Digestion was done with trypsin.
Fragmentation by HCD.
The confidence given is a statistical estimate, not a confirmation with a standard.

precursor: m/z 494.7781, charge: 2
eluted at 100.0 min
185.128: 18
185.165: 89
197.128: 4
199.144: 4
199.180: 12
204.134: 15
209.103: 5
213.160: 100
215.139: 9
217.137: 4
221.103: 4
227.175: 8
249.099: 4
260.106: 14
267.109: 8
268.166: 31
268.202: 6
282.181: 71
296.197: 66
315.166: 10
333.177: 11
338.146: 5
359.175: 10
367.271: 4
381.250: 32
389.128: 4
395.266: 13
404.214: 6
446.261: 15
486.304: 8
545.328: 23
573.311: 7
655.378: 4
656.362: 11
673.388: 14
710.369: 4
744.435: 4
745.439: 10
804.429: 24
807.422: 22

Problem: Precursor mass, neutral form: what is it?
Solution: Take the m/z, subtract 1.00728, multiply what remains by 2, and you get 987.542 Da.

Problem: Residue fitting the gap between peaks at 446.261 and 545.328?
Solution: The difference is 99.067, which corresponds to valine (V), residue mass 99.068.

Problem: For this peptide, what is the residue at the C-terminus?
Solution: Lysine, written K.

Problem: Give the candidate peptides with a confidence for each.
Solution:
1) ALMQVIEGK: 99%

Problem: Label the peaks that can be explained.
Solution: y2 at 204.134 | y3 at 333.177 | y4 at 446.261 | y5 at 545.328 | y6 at 673.388 | y7 at 804.429 | b2 at 185.128 | y3-H2O at 315.166 | y6-H2O at 655.378 | y6-NH3 at 656.362 | internal-MQV at 359.175